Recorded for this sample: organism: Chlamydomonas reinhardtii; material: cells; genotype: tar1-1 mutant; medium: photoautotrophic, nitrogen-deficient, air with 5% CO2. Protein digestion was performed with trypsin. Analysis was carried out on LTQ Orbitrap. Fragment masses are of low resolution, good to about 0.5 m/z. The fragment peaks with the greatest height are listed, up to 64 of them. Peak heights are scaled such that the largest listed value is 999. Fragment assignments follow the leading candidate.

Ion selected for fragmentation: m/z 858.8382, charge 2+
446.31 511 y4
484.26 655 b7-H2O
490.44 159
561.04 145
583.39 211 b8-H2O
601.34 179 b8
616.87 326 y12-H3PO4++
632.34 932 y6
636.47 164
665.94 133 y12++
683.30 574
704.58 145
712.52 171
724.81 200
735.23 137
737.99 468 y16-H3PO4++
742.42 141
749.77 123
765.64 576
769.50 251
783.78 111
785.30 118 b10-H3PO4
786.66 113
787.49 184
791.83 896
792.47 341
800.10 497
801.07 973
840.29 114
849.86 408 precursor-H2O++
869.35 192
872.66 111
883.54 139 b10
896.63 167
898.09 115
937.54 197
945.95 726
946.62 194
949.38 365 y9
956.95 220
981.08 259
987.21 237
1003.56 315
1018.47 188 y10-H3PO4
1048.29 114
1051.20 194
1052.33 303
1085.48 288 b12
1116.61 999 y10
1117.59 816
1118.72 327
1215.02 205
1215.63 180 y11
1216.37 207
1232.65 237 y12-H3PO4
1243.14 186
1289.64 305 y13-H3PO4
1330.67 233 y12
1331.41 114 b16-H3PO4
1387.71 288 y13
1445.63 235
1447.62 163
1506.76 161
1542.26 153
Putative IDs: {"GSGGAGDVS[+79.9663]DSDGESALR": "95%"}
Chemical formula: C62H102N21O34P
Calculated mass: 1715.6636 Da
Precursor mass error: -1.0 ppm
Explained intensity: 38%
Bonds covered: 8 of 17
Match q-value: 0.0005